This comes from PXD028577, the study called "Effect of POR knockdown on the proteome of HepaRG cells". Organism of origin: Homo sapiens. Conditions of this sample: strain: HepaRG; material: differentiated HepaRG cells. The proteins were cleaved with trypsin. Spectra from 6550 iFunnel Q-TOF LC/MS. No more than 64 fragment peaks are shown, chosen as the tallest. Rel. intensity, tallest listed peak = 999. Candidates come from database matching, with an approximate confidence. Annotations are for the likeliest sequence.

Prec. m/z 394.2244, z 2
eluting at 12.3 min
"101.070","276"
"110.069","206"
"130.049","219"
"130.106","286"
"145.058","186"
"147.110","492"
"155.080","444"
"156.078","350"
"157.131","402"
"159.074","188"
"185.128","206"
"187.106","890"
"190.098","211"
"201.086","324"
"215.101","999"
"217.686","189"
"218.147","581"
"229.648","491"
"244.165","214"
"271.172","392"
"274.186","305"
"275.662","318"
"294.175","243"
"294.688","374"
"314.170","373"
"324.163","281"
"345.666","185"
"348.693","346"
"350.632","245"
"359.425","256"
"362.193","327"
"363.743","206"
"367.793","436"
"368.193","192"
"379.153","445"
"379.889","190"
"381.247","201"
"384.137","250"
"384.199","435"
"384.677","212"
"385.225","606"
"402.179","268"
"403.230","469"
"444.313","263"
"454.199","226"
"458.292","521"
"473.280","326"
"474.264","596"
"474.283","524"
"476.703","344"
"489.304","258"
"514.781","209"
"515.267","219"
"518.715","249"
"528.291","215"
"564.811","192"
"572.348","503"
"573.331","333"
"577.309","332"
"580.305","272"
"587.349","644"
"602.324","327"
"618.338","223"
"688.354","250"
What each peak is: 147.110 y(1) +K, 403.230 y(4) +AQG, 474.264 y(5) +A, 602.324 y(6) +Q, 385.225 b(4), 187.106 y(2)-NH3, 368.193 b(4)-NH3, 101.070 imm Q
Suggested sequence: GKQAAQGK
Conf.: 0.95
Mods: none; Calculated monoisotopic mass: 786.4348 Da; Error: -0.7 ppm; Matched intensity: 18%; Cleavages seen: 4 of 7; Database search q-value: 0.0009; Protein: RNA-binding protein 41 (RBM41, Q96IZ5); Position in protein: 240-247; Species: Homo sapiens; Observed mass: 786.434 Da